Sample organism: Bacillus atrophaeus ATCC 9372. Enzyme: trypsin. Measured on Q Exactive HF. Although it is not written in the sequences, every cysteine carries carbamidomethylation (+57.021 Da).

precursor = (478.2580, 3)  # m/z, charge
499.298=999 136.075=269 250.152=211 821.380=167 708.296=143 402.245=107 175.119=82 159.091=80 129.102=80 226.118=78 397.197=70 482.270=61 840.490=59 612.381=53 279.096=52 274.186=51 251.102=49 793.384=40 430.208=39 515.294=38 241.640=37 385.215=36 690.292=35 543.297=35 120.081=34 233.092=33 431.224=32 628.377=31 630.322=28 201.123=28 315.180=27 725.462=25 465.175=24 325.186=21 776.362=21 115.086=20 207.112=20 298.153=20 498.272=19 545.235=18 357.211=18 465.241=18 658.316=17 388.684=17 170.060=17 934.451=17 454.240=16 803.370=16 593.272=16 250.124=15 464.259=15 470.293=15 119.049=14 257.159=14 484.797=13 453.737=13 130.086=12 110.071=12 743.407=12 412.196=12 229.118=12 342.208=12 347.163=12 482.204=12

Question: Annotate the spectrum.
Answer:
mz,ion
175.119,y1 +R
274.186,y2 +V
402.245,y3 +Q
499.298,y4 +P
250.152,y4^2+
612.381,y5 +L
725.462,y6 +I
840.490,y7 +D
484.797,y8^2+ +K
279.096,b2 +YD
465.175,b3 +W
593.272,b4 +K
708.296,b5 +D
821.380,b6 +I
257.159,y2-17
385.215,y3-17
482.270,y4-17
241.640,y4-17^2+
690.292,b5-18
803.370,b6-18
251.102,a2
793.384,a6
201.123,DI-28 internal
226.118,PQ internal
229.118,DI internal
315.180,WK internal
325.186,PQV internal
357.211,KDI internal
430.208,DWK internal
470.293,KDIL internal
545.235,DWKD internal
136.075,immonium Y
159.091,immonium W

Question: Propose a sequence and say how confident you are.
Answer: YDWKDILPQVR
Reliability: very strong